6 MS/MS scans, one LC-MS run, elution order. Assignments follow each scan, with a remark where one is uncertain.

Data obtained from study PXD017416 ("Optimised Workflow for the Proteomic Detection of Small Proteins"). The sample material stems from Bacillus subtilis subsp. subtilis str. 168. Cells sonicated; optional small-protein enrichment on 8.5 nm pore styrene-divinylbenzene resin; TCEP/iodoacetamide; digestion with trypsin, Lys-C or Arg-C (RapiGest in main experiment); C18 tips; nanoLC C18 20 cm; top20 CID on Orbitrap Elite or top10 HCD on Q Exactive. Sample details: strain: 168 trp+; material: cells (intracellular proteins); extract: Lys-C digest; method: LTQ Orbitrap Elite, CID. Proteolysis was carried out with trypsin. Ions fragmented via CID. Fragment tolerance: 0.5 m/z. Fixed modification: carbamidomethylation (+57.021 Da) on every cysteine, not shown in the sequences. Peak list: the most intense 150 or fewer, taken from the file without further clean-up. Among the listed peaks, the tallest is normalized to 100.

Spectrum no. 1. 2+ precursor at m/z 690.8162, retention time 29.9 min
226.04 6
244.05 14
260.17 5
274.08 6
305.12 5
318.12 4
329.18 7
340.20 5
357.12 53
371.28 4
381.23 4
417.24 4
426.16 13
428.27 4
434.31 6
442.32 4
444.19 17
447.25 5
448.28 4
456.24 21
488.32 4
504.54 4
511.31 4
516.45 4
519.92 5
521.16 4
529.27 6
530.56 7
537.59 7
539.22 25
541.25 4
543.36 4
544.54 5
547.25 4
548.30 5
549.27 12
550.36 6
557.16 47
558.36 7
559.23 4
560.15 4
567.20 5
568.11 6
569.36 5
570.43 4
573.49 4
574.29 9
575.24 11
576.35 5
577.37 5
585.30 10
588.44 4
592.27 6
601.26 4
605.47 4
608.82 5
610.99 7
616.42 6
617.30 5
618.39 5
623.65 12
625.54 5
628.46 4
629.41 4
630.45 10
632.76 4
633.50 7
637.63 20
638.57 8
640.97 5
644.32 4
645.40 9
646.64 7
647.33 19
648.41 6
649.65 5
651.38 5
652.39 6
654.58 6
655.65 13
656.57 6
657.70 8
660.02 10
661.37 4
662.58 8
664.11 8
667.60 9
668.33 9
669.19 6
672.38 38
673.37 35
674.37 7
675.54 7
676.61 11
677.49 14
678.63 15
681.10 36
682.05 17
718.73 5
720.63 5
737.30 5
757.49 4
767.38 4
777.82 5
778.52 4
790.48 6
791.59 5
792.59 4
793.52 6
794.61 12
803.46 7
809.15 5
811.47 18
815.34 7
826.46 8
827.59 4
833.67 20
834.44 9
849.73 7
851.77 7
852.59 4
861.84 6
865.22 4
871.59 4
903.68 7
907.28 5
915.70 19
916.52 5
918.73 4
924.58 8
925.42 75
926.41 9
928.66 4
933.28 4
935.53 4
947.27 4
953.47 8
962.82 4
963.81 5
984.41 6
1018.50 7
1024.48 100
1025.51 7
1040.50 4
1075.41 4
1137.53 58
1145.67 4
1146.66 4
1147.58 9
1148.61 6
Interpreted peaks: b2-H2O at 226.04, b2 at 244.05, y3 at 305.12, a3 at 329.18, b3-NH3 at 340.20, b3 at 357.12, y4-NH3 at 417.24, a4 at 428.27, y4 at 434.31, b4 at 456.24, y5 at 549.27, y5 isotope at 550.36, b6-NH3 at 668.33, y7 at 811.47, b7-NH3 at 815.34, y8 at 925.42, y8 isotope at 926.41, y9 at 1024.48, y9 isotope at 1025.51, y10 at 1137.53
Peptide candidates:
1. NEIVNDFN(+0.98)ESAK	70%
2. NEIVN(+0.98)DFNESAK	20%
These differ only in where the modification sits.
Protein match: Uncharacterized lipoprotein YcdA (ycdA, O34538)

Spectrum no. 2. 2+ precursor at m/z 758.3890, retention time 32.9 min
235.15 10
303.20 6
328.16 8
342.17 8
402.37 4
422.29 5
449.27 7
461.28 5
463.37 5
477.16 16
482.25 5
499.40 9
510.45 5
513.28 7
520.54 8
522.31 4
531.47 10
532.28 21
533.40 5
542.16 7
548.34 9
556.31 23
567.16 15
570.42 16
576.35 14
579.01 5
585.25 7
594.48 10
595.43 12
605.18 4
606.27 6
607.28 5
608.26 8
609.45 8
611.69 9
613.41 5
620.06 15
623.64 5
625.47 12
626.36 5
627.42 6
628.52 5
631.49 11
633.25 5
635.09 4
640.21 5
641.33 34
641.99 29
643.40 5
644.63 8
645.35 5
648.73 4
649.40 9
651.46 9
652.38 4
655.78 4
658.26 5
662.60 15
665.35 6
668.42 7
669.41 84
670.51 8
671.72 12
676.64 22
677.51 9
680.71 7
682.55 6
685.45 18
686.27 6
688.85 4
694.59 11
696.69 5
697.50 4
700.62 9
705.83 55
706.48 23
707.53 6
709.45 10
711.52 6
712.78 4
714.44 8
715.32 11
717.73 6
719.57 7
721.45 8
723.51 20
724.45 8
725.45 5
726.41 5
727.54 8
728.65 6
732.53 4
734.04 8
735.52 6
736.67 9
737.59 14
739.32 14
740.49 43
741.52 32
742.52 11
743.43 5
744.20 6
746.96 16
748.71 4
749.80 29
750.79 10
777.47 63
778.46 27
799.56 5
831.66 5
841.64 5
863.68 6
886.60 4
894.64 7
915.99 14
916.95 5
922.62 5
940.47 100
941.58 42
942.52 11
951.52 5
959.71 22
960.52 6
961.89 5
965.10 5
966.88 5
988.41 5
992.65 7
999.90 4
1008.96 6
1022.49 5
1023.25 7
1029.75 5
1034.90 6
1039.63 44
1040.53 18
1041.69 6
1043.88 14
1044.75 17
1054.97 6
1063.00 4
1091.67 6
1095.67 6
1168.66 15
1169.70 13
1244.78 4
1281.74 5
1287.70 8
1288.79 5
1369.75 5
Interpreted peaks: b2 at 235.15, y3 at 422.29, a4 at 449.27, b4 at 477.16, y8 2+ at 520.54, a5 at 548.34, b5 at 576.35, y10 2+ at 641.33, b6-H2O at 721.45, b6 at 739.32, y6 at 777.47, y6 isotope at 778.46, y7-H2O at 922.62, y7 at 940.47, y7 isotope at 941.58, y8 at 1039.63, y8 isotope at 1040.53, y9 at 1168.66, y9 isotope at 1169.70, y10 at 1281.74, b11 at 1369.75
Peptide candidates:
1. YALQ(+0.98)VYPEEFKK	99%
Modifications: deamidation on Q4
Protein match: Uncharacterized lipoprotein YcdA (ycdA, O34538)
Order taken from the database: Y1-A2, P7-E9, F10-K11

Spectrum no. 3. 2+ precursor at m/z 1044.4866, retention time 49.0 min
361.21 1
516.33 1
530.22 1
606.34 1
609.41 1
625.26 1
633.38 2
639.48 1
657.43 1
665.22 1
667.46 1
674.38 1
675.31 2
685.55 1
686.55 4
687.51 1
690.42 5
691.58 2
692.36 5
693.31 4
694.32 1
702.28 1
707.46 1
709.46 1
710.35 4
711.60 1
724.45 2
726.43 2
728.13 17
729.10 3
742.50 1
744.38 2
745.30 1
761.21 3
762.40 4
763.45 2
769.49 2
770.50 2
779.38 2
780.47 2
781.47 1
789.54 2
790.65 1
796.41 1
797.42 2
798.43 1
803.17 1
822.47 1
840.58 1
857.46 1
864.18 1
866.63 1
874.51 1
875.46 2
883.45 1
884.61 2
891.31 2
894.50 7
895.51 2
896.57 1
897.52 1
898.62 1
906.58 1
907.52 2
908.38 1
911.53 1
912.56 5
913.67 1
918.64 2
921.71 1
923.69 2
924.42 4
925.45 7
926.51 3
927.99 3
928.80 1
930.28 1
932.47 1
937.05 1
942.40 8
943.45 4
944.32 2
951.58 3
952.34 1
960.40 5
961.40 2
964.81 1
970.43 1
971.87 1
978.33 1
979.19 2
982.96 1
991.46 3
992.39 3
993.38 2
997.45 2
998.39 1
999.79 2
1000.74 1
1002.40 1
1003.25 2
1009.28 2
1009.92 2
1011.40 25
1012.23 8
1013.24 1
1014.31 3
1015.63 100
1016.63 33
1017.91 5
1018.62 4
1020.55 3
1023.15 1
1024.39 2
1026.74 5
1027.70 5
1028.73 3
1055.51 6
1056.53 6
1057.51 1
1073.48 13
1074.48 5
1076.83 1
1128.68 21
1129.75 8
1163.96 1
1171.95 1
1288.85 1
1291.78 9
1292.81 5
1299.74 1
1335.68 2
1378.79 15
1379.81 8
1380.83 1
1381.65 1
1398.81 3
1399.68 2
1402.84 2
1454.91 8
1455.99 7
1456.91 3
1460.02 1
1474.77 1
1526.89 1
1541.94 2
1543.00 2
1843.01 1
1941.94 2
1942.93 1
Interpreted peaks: y6 at 690.42, y6 isotope at 691.58, b6-H2O at 692.36, b6 at 710.35, y13-H2O 2+ at 762.40, a7 at 769.49, b7-NH3 at 780.47, b7-NH3 isotope at 781.47, y8 at 918.64, b8-H2O at 942.40, b8 at 960.40, b8 isotope at 961.40, y9 at 1015.63, y9 isotope at 1016.63, b9-H2O at 1055.51, b9 at 1073.48, b9 isotope at 1074.48, y10 at 1128.68, y10 isotope at 1129.75, y11 at 1291.78, y11 isotope at 1292.81, y12 at 1378.79, y12 isotope at 1379.81, b12 at 1398.81, b12 isotope at 1399.68, y13 at 1541.94, y13 isotope at 1543.00
Peptide candidates:
1. SETDNYSYIPEVDLTDVK	99%
Modifications: none
Protein match: Phosphoserine aminotransferase (serC, P80862)
Order taken from the database: S1-N5, E11-V12, D13-K18

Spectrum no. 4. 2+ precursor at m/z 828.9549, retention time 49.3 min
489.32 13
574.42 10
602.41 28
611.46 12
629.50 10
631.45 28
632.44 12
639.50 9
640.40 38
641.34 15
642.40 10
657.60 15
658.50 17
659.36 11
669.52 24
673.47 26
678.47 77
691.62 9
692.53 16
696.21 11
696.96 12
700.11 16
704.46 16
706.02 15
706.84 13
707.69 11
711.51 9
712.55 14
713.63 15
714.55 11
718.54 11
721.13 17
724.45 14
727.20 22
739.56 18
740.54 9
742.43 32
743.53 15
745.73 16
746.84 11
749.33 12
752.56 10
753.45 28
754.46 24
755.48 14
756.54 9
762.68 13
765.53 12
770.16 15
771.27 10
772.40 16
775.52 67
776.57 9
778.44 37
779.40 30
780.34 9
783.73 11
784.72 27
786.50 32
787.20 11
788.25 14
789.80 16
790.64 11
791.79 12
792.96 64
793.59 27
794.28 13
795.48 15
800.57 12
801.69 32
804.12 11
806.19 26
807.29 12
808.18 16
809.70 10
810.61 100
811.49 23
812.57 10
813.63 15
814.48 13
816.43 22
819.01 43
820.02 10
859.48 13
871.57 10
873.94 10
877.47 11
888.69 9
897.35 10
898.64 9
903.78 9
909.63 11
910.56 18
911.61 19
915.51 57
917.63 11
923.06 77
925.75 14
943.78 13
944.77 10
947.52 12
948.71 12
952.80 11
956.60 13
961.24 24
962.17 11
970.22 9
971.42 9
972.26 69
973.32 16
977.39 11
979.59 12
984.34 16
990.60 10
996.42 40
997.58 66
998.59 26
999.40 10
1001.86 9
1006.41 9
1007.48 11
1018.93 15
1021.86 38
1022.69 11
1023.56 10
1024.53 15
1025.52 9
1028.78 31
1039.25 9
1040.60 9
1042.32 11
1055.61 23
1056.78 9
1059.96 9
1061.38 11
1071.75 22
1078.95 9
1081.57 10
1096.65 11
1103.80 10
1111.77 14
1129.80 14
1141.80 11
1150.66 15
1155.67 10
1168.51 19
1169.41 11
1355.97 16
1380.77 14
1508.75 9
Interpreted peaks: y4 at 489.32, y5 at 602.41, y6 at 673.47, y12 2+ at 678.47, b7 at 742.43, b7 isotope at 743.53, y7 at 786.50, y8 at 915.51, y9 at 1028.78, b10 at 1055.61, b10 isotope at 1056.78, y10 at 1129.80, b11-H2O at 1150.66
Peptide candidates:
1. VSDPETIELAIQTLK	99%
Modifications: none
Protein match: Malonyl CoA-acyl carrier protein transacylase (fabD, P71019)
Order taken from the database: V1-D3, P4-E5, Q12-K15

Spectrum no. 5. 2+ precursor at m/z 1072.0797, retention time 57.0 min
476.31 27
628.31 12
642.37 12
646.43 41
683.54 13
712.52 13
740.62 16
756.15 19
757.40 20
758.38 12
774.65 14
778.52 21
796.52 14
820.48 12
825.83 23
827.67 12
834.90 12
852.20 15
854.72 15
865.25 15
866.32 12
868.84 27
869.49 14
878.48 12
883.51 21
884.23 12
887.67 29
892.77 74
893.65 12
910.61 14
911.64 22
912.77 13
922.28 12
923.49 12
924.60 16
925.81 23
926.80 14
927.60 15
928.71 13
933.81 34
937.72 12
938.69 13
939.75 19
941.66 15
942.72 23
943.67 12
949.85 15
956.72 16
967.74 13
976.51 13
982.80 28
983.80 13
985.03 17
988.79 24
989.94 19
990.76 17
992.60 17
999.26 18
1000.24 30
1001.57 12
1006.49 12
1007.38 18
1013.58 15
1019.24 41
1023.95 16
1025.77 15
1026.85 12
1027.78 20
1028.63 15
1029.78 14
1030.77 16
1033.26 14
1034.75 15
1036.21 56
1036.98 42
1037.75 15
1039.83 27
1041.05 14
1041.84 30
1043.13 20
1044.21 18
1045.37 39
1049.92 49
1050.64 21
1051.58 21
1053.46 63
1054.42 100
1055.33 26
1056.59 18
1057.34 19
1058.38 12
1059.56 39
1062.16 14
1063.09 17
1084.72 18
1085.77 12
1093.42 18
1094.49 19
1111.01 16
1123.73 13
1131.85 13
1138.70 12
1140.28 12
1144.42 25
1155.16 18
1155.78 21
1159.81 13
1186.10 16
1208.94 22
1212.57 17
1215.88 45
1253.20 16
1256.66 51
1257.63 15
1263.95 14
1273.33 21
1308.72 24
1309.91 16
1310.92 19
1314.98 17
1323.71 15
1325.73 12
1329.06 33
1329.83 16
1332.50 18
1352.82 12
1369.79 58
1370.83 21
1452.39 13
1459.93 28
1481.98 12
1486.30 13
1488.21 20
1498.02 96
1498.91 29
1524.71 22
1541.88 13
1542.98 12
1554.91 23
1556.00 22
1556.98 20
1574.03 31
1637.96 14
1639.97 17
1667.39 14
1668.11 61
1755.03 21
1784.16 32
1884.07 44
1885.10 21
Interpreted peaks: y4 at 476.31, y6 at 646.43, y7 at 774.65, y8 at 887.67, y16 2+ at 892.77, b9-H2O at 910.61, b9-NH3 at 911.64, b9-NH3 isotope at 912.77, y9 at 988.79, y9 isotope at 989.94, y18 2+ at 1000.24, y10 at 1059.56, b10 at 1084.72, b10 isotope at 1085.77, b11-NH3 at 1138.70, b11 at 1155.78, y11 at 1215.88, b12 at 1256.66, b12 isotope at 1257.63, y12 at 1329.06, b13-NH3 at 1352.82, b13 at 1369.79, b13 isotope at 1370.83, y13 at 1459.93, b14 at 1498.02, b14 isotope at 1498.91, b15 at 1554.91, b15 isotope at 1556.00, y14 at 1574.03, b16 at 1668.11, b17 at 1755.03, y16 at 1784.16, b18 at 1884.07
Peptide candidates:
1. GSNTPINMIRATLQGLSELK	99%
Modifications: none
Protein match: Small ribosomal subunit protein uS5 (rpsE, P21467)
Order taken from the database: G1-S2, N3-T4, P5-I6, L19-K20

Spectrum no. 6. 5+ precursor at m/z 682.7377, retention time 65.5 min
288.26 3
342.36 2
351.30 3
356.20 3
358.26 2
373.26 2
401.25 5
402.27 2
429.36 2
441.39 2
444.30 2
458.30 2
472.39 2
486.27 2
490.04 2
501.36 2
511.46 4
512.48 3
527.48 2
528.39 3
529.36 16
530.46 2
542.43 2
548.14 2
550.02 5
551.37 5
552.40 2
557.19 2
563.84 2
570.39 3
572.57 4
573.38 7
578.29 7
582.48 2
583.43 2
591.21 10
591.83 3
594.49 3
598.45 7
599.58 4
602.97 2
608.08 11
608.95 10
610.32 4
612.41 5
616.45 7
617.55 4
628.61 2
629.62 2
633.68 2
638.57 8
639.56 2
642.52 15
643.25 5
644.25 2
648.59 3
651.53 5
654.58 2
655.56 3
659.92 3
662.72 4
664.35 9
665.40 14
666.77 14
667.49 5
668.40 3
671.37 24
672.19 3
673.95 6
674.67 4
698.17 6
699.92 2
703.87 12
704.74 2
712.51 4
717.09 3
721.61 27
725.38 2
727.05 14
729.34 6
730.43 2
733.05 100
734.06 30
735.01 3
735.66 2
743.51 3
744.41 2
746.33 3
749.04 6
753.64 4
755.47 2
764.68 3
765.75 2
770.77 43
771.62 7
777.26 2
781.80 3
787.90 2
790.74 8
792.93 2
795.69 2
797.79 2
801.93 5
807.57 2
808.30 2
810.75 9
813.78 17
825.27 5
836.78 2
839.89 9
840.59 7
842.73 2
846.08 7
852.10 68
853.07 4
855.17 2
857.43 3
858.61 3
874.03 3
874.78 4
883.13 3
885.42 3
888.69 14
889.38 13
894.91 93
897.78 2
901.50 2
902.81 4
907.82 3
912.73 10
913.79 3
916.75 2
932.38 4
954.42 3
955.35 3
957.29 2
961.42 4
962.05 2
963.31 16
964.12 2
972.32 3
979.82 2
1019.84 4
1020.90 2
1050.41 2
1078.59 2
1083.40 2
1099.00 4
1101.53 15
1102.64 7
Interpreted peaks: b4 at 401.25, b5 at 529.36, b5 isotope at 530.46, y10 2+ at 591.21, b11 2+ at 608.08, y17 3+ at 642.52, y19 3+ at 703.87, b7 at 729.34, b7 isotope at 730.43, y20 3+ at 733.05, y21 3+ at 770.77, y22 3+ at 813.78, b8 at 857.43, y24 3+ at 894.91, y16 2+ at 912.73, b10 at 1101.53, b10 isotope at 1102.64
Peptide candidates:
1. ATDLQSIQDEISALTDEIDGISNRTEFN(+0.98)GKK	85%
2. ATDLQSIQDEISALTDEIDGISN(+0.98)RTEFNGKK	10%
These differ only in where the modification sits.
Modifications: deamidation on N28
Protein match: Flagellin (hag, P02968)
Order taken from the database: A1-L4, S6-I7, A13-L14, D16-I21, S22-K31